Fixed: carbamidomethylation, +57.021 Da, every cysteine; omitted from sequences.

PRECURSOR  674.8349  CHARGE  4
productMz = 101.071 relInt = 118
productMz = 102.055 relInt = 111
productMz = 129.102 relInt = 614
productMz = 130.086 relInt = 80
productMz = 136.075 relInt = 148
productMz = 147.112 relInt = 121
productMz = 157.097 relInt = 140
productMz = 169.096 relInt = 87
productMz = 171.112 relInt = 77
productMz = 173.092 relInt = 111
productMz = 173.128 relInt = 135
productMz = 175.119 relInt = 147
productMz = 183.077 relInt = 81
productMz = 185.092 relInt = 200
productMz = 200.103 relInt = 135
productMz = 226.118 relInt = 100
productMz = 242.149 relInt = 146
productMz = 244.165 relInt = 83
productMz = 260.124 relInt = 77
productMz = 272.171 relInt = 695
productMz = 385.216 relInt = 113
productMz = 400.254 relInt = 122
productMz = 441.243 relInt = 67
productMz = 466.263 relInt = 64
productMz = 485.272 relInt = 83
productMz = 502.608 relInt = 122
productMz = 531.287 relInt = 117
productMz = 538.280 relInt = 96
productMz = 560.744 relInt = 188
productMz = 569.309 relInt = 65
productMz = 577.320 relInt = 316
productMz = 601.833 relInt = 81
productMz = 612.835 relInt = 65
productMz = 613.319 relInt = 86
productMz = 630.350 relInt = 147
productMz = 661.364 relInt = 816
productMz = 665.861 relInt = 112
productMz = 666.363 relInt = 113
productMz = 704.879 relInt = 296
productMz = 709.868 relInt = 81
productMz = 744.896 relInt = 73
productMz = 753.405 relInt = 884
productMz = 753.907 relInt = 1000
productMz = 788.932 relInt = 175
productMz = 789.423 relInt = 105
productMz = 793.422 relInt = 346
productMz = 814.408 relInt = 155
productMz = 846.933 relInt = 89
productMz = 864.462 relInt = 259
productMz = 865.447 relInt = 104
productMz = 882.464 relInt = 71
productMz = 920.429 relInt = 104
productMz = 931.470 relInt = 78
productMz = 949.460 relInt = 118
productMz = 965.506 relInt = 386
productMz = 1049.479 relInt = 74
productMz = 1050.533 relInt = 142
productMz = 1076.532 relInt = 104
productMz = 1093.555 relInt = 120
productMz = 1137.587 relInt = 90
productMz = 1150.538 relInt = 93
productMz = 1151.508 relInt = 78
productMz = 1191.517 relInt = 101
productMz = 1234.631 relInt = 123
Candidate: IGEKM[+15.9949]ETEADAPSPAPSLGERLEPR
Certainty: 90%
Mods: oxidation on M5
Calculated mass: 2695.3123 Da
Mass error: -0.7 ppm
Share of listed intensity explained: 47%
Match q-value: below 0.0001
Protein's organism: Homo sapiens
Order not fixed by the main ion series: I1-G2, E3-D10, P16-S17, L18-E23
Ion assignments: 175.119 is y1, 272.171 is y2, 485.272 is y8²⁺, 577.320 is y10²⁺, 385.216 is y10³⁺, 612.835 is y11²⁺, 661.364 is y12²⁺, 441.243 is y12³⁺, 704.879 is y13²⁺, 753.405 is y14²⁺, 502.608 is y14³⁺, 788.932 is y15²⁺, 171.112 is b2, 560.744 is b10²⁺, 1191.517 is b11, 744.896 is y14-NH3²⁺, 466.263 is int. PAPSL, 102.055 is immonium E, 753.907 is y14²⁺ iso1

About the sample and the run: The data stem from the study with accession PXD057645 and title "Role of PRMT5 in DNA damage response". The sample material stems from Homo sapiens. The sample: treatment: untreated. Digest: trypsin. Fragmentation was carried out by HCD, with Orbitrap Exploris 240 as the instrument.